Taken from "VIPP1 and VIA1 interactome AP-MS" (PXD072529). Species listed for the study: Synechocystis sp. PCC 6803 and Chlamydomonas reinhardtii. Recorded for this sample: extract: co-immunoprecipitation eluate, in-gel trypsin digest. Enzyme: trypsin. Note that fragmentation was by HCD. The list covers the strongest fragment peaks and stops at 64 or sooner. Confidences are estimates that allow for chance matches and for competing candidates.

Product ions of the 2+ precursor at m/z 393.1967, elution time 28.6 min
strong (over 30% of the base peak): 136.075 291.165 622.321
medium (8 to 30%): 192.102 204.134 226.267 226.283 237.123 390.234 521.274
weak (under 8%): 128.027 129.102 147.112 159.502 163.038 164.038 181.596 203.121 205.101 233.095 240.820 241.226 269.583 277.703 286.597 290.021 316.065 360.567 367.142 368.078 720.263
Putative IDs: {"YTMVSGK": 0.99}
PTMs: none | Molecular formula: C34H56N8O11S | Precursor mass error: -0.1 ppm | Share of listed intensity explained: 66% | Bonds covered: 6 of 6 | Protein: 3-oxoacyl-[acyl-carrier-protein] synthase (CHLRE_11g467723v5, A0A2K3D7U3) | Residues: 110-116 | Observed mass: 784.379 Da | Stretches of unproven order: none
Fragment assignments: 129.102 (y1-H2O), 136.075 (imm. Y), 147.112 (y1), 204.134 (y2), 205.101 (int(TM-CO)), 233.095 (int(TM)), 237.123 (a2), 291.165 (y3), 390.234 (y4), 521.274 (y5), 622.321 (y6)